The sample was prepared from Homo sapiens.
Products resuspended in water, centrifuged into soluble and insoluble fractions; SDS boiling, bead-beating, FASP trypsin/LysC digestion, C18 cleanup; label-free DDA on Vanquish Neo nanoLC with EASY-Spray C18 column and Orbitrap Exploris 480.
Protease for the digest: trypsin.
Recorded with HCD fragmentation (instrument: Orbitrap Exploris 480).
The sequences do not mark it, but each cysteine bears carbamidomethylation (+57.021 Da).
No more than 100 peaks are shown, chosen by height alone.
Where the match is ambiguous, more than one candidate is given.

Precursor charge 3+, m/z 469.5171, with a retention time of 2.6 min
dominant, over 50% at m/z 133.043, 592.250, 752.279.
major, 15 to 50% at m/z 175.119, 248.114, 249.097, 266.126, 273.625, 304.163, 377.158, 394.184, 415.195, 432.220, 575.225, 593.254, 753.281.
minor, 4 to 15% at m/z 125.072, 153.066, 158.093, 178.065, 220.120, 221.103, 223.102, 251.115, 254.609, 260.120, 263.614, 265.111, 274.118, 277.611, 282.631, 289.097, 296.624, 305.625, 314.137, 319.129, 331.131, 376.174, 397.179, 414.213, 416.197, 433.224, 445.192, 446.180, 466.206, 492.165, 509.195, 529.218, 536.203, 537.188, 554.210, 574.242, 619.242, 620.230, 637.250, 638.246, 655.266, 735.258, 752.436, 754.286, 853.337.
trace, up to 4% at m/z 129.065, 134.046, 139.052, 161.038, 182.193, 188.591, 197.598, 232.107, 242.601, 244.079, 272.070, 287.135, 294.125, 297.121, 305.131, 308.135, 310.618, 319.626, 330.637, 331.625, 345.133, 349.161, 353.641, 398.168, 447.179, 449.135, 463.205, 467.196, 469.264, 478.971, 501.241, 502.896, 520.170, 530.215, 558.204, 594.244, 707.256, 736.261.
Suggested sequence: QHQCTCCQER
P(correct): 0.99
Theoretical neutral mass: 1405.5285 Da; Precursor error: +0.7 ppm; Backbone bonds with an ion: 8 of 9; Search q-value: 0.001; Peptide ends: one end was not made by the enzyme
Fragment annotation: 133.043 is imm(C(cam)), 134.046 is imm(C(cam)) M+1, 158.093 is y1-NH3, 175.119 is y1, 188.591 is b3-H2O²⁺, 197.598 is b3²⁺, 248.114 is b2-H2O, 249.097 is b2-NH3, 266.126 is b2, 277.611 is b4²⁺, 287.135 is y2-NH3, 289.097 is internal-QC, 296.624 is y4²⁺, 304.163 is y2, 319.129 is b5-H2O²⁺, 319.626 is b5-NH3²⁺, 376.174 is b3-H2O, 377.158 is b3-NH3, 394.184 is b3, 414.213 is y3-H2O, 415.195 is y3-NH3, 416.197 is y3-NH3 M+1, 432.220 is y3, 433.224 is y3 M+1, 536.203 is b4-H2O, 537.188 is b4-NH3, 554.210 is b4, 574.242 is y4-H2O, 575.225 is y4-NH3, 592.250 is y4, 593.254 is y4 M+1, 637.250 is b5-H2O, 638.246 is b5-NH3, 655.266 is b5, 735.258 is y5-NH3, 736.261 is y5-NH3 M+1, 752.279 is y5, 753.281 is y5 M+1, 754.286 is y5 M+2, 853.337 is y6